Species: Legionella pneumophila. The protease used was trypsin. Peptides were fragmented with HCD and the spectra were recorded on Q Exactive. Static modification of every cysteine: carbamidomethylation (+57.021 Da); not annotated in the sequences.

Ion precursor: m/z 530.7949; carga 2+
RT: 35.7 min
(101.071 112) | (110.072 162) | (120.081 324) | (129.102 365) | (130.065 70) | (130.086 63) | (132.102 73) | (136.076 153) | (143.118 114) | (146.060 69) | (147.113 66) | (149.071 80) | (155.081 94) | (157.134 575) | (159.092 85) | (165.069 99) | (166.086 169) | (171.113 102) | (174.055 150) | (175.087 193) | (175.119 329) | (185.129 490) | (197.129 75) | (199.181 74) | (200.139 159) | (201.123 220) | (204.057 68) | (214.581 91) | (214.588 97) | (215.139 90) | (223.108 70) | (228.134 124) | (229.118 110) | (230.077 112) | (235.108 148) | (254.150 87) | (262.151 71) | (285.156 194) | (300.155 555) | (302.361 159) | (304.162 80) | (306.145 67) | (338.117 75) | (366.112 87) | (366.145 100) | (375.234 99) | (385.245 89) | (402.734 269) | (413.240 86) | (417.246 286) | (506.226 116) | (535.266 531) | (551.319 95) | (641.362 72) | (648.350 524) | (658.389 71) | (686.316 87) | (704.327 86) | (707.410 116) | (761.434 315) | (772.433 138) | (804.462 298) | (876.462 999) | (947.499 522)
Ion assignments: 175.119 -> y1+ +R, 262.151 -> y2+ +S, 375.234 -> y3+ +L, 535.266 -> y4+ +C, 648.350 -> y5+ +L, 761.434 -> y6+ +L, 876.462 -> y7+ +D, 947.499 -> y8+ +A, 185.129 -> b2+ +IA, 300.155 -> b3+ +D, 413.240 -> b4+ +L, 157.134 -> a2+, 385.245 -> a4+, 201.123 -> internal LS, 229.118 -> internal DL
Possible sequences:
1. IADLLCLSR, probability 0.99
Mods: only the fixed ones; Chemical formula: C45H81N13O14S; Intensity explained: 47%; Bonds covered: 8 of 8; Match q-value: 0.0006; From protein: ATP-grasp domain-containing protein (JBJ86_11905, A0AAN5PKL7); Organism: Legionella pneumophila; Precursor neutral mass: 1059.575 Da